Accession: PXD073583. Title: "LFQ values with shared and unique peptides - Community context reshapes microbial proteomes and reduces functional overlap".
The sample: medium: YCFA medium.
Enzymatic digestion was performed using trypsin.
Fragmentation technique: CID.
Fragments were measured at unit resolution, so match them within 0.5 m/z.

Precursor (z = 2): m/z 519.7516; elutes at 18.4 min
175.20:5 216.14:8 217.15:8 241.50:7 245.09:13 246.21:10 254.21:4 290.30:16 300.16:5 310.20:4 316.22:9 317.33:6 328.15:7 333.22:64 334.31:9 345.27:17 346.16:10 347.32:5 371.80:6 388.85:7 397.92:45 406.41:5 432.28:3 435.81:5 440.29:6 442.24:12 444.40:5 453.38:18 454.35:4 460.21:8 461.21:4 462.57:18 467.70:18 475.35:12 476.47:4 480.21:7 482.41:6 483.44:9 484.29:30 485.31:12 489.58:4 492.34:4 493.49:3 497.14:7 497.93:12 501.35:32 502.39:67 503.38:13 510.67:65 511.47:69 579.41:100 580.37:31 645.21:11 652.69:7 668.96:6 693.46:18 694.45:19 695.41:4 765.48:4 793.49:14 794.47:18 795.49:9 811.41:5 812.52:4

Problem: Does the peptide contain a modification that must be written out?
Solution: No, there is none to report.

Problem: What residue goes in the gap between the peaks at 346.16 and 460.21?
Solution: The difference is 114.05, which corresponds to asparagine (N), residue mass 114.04.

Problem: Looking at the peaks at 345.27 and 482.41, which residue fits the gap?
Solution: Subtraction gives 137.14, which matches the residue mass of histidine (H) (137.06).

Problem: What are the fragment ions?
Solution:
175.20  y1
246.21  y2
345.27  y3
482.41  y4
579.41  y5
290.30  y5 2+
693.46  y6
794.47  y7
397.92  y7 2+
462.57  y8 2+
245.09  b2
346.16  b3
460.21  b4
694.45  b6
793.49  b7
328.15  b3-H2O
442.24  b4-H2O
432.28  a4
510.67  prec-H2O 2+
461.21  b4 13C
580.37  y5 13C
695.41  b6 13C
795.49  y7 13C

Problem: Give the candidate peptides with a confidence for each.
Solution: DETNPHVAR 0.99

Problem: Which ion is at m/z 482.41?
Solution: The ion y4 gives the peak at m/z 482.41; it corresponds to the last 4 residues (HVAR), charge 1+.

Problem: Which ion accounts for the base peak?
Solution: Ion y5 is the peak at m/z 579.41: the last 5 residues (PHVAR), charge 1+.

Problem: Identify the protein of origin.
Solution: Radical SAM superfamily enzyme, MoaA/NifB/PqqE/SkfB family (SAMN02745229_00453, A0A1M5T0C9, Butyrivibrio fibrisolvens), residues 81 to 89.

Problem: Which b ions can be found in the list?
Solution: b2, b3, b4, b6 and b7.